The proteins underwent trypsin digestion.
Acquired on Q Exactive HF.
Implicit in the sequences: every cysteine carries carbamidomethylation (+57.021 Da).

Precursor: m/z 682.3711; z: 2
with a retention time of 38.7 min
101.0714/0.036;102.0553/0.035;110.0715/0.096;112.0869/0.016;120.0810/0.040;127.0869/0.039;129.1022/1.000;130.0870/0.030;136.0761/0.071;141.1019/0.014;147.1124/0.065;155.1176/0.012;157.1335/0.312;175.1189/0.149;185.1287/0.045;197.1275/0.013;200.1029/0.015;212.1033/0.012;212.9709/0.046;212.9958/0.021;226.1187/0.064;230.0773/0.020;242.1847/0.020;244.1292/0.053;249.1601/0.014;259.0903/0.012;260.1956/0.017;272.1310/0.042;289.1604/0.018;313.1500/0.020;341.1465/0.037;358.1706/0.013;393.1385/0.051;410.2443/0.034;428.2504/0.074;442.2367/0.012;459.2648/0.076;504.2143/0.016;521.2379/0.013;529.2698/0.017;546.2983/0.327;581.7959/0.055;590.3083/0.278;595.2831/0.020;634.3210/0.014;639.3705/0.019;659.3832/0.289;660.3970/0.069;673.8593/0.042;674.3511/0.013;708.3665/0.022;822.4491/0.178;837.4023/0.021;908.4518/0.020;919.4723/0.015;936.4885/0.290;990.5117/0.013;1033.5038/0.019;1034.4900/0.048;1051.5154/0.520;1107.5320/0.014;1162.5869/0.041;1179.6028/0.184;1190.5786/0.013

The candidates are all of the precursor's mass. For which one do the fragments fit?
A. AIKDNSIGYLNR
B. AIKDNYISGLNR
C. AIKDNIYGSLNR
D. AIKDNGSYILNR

Best fit: B
The b and y ions that match come to 9 for A, 12 for B, 10 for C and 9 for D.

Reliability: 99%
Fragment annotation:
175.12,y1+
289.16,y2+
459.26,y4+
546.30,y5+
659.38,y6+
822.45,y7+
936.49,y8+
1051.52,y9+
1179.60,y10+
590.31,y10++
185.13,b2+
428.25,b4+
442.24,y4-NH3+
529.27,y5-NH3+
1033.50,y9-H2O+
1034.49,y9-NH3+
1162.59,y10-NH3+
581.80,y10-NH3++
157.13,a2+
673.86,precursor-NH3++
230.08,int DN
242.18,int IK
244.13,int KD
358.17,int KDN
393.14,int DNY
521.24,int KDNY
112.09,R-NH3 immonium
136.08,Y immonium